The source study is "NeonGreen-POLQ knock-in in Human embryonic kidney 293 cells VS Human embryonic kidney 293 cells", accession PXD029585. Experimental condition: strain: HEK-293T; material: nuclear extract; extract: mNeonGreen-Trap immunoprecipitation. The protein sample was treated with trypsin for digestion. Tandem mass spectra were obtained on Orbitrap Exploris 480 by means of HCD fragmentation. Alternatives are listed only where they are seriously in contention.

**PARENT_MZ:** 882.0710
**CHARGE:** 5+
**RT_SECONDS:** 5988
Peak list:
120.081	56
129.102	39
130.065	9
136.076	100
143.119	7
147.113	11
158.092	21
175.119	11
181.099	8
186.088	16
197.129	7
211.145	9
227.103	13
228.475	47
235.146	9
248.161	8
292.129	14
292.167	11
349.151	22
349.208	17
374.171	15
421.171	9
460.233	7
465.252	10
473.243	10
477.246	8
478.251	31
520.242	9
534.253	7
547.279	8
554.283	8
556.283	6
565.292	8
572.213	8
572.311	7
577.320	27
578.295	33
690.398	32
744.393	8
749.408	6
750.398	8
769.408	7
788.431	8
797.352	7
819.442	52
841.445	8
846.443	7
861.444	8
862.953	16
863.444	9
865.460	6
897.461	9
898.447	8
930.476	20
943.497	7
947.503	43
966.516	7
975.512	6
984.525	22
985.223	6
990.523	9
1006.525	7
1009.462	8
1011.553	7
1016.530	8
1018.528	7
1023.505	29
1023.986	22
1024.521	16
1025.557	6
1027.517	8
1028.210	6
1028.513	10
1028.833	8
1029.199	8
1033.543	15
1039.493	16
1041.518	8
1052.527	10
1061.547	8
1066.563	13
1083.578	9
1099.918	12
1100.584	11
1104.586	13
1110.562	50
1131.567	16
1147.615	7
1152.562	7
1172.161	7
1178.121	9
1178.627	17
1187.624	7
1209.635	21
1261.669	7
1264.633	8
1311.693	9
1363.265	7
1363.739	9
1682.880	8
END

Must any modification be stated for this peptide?
The answer is no.

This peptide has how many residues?
Peptide length = 38 residues.

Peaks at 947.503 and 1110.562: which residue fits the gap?
Gap of 163.059 observed, consistent with residue mass 163.063 for tyrosine (Y).

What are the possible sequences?
NAYKTPLLDDPVFIHPSSVLFKELPEFVVYQEIVETTK
Confidence in the match: firm, 99%

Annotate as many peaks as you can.
imm F at 120.081; y1-H2O at 129.102; imm Y at 136.076; y1 at 147.113; a2 at 158.092; b2 at 186.088; internal PV at 197.129; internal PL at 211.145; internal PE at 227.103; y2 at 248.161; internal YQ at 292.129; internal YK at 292.167; b3 at 349.151; y3 at 349.208; internal PEF at 374.171; internal YQE at 421.171; y4-H2O at 460.233; y8-H2O++ at 465.252; b4 at 477.246; y4 at 478.251; internal VYQE at 520.242; internal YQEI at 534.253; y9-NH3++ at 547.279; internal PLLDD at 554.283; internal PEFVV at 572.311; y5 at 577.320; b5 at 578.295; y6 at 690.398; b7 at 788.431; y7 at 819.442; y14++ at 841.445; b15++ at 862.953; y8-NH3 at 930.476; y8 at 947.503; b26+++ at 984.525; b9 at 1016.530; b27+++ at 1033.543; b28+++ at 1066.563; b20++ at 1104.586; y9 at 1110.562; b10 at 1131.567; y19-H2O++ at 1147.615; b21++ at 1178.121; b21++ iso1 at 1178.627; y10 at 1209.635